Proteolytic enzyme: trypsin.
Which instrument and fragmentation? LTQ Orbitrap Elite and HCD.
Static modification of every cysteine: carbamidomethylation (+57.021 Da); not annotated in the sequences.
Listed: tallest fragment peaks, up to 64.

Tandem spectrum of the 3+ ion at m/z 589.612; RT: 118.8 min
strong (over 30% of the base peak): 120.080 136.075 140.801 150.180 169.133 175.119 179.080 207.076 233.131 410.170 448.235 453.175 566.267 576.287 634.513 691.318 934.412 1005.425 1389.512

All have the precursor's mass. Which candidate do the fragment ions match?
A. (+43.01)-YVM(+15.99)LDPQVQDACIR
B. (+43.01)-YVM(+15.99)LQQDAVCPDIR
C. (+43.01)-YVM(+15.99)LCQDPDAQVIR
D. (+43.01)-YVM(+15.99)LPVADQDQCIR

Option D.

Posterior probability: 90%
Matched peaks:
136.08: immonium Y
175.12: y1+
179.08: a1+
207.08: b1+
448.24: y3+
453.18: b3+
566.27: b4+
576.29: y4+
691.32: y5+
934.41: y7+
1005.43: y8+